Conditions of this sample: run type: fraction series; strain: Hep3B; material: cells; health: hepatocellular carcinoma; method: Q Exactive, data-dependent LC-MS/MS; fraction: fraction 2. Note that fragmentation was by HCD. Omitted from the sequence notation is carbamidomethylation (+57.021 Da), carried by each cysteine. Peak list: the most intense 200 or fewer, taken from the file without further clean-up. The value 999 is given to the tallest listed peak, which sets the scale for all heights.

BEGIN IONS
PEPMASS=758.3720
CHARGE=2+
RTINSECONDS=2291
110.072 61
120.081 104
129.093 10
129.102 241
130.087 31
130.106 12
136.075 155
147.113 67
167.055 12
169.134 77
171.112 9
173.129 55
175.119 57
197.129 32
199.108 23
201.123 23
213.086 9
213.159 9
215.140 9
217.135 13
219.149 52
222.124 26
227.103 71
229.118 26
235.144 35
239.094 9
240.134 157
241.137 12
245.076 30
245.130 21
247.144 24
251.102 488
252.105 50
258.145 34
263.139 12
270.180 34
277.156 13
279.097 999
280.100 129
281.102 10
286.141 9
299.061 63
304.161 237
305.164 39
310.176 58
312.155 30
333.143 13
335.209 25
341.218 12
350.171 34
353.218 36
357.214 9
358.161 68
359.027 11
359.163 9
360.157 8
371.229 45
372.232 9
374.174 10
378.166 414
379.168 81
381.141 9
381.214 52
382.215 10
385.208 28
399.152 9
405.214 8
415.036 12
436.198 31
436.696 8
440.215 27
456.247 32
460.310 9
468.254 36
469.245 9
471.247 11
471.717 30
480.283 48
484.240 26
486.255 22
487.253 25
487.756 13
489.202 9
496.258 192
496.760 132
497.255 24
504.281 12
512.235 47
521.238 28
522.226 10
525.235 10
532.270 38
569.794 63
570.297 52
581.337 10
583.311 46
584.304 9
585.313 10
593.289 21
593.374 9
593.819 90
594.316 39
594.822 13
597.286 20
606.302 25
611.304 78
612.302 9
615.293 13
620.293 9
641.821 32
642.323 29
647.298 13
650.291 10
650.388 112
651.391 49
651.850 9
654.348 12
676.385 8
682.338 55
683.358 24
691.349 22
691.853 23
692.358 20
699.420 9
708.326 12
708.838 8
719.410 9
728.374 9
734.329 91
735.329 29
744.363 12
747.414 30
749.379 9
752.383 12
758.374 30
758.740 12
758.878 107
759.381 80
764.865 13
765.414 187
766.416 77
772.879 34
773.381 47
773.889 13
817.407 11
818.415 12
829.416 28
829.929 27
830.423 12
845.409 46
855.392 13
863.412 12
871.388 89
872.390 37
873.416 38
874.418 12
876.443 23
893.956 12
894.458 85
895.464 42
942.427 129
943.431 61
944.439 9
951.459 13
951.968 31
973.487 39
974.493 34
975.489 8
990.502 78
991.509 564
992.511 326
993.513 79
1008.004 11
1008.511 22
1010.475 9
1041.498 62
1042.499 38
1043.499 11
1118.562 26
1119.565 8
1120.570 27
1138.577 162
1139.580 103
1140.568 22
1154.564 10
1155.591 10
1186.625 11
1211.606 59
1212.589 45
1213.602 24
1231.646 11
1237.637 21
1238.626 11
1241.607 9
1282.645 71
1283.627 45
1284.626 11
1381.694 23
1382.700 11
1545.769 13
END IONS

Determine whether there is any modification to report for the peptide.
Yes. To be listed: deamidation on N7.

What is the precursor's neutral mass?
Take the m/z, subtract 1.00728, multiply what remains by 2, and you get 1514.729 Da.

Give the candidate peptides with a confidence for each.
1. DYVFPEN[Deamidated]GLVAYK, 99%

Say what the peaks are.
- 147.11: y1+
- 310.18: y2+
- 381.21: y3+
- 480.28: y4+
- 650.39: y6+
- 765.41: y7+
- 894.46: y8+
- 991.51: y9+
- 496.26: y9++
- 1138.58: y10+
- 569.79: y10++
- 1237.64: y11+
- 279.10: b2+
- 378.17: b3+
- 525.24: b4+
- 129.10: y1-H2O+
- 130.09: y1-NH3+
- 876.44: y8-H2O+
- 487.25: y9-H2O++
- 1120.57: y10-H2O+
- 691.85: y12-H2O++
- 360.16: b3-H2O+
- 251.10: a2+
- 350.17: a3+
- 758.37: parent++
- 171.11: int. GL
- 199.11: int. PE-CO
- 213.16: int. LV
- 217.14: int. FP-CO
- 219.15: int. VF-CO
- 227.10: int. PE
- 235.14: int. YV-CO
- 245.08: int. EN[Deamidated]
- 245.13: int. FP
- 247.14: int. VF
- 263.14: int. YV
- 270.18: int. GLV
- 286.14: int. N[Deamidated]GL
- 341.22: int. GLVA
- 374.17: int. FPE
- 385.21: int. N[Deamidated]GLV
- 399.15: int. PEN[Deamidated]G
- 512.24: int. PEN[Deamidated]GL
- 611.30: int. PEN[Deamidated]GLV
- 120.08: F immonium
- 136.08: Y immonium
- 130.11: y1-H2O+ isotope
- 252.11: a2+ isotope
- 280.10: b2+ isotope
- 281.10: b2+ 2nd isotope
- 379.17: b3+ isotope
- 382.22: y3+ isotope
- 487.76: y9-H2O++ isotope
- 496.76: y9++ isotope
- 570.30: y10++ isotope
- 612.30: int. PEN[Deamidated]GLV isotope
- 651.39: y6+ isotope
- 692.36: y12-H2O++ isotope
- 766.42: y7+ isotope
- 895.46: y8+ isotope
- 992.51: y9+ isotope
- 993.51: y9+ 2nd isotope
- 1139.58: y10+ isotope

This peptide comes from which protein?
Phosphomannomutase 2 (PMM2, O15305), residues 65 to 77.

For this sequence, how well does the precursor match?
The expected m/z is 758.3719, making the error +0.1 ppm.

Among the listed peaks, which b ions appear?
b2, b3 and b4.

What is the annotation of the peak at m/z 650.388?
That's y6+ at m/z 650.388, in other words the last 6 residues (GLVAYK), charge 1+.